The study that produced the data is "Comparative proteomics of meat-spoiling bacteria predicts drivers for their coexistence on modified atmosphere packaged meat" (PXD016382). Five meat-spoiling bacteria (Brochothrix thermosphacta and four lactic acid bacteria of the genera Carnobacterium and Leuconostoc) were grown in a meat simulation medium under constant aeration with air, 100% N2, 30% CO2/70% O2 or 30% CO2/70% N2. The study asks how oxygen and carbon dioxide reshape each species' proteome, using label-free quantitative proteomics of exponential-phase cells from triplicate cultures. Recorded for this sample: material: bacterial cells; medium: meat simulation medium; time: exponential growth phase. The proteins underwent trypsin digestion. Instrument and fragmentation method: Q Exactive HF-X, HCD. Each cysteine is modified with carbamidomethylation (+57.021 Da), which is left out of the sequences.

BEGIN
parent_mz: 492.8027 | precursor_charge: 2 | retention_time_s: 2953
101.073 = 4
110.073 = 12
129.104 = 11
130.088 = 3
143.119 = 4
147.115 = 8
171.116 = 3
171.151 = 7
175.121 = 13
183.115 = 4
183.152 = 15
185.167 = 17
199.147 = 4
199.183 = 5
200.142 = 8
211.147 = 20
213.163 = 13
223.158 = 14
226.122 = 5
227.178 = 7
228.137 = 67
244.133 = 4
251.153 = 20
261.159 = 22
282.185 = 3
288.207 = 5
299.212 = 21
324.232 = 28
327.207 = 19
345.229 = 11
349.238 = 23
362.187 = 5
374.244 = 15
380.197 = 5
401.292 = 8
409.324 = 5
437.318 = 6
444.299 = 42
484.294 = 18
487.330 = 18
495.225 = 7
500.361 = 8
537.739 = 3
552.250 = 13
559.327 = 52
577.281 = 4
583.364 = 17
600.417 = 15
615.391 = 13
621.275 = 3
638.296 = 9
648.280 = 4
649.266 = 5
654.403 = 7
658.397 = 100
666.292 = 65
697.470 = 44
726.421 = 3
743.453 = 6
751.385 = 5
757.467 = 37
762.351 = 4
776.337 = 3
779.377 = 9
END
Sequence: GGLVVDVGIR 99%
Chemical formula: C43H77N13O13
Error: +14.7 ppm
Matched intensity: 41%
Protein match: 30S ribosomal protein S1 (rpsA, A0AAW9K3U8)
Location: 128-137
Organism: Carnobacterium maltaromaticum
Neutral mass: 983.591 Da
Residues whose order the peaks leave open: G1-L3
Fragment ions:
y1	175.12
a3	200.14
b3	228.14
y2	288.21
a4	299.21
b4	327.21
y3	345.23
y4	444.30
precursor-NH3(2+)	484.29
y5	559.33
y6	658.40
y7	757.47
Likely co-fragmented peptide: HIEDGNLPLLINK, 3+, precursor 492.62. Ions: y1 147.12, b2 251.15, y2 261.16, y3 374.24, b3 380.20, y4 487.33, b4 495.23, b5 552.25, y5 600.42, b6 666.29, y6 697.47, b7 779.38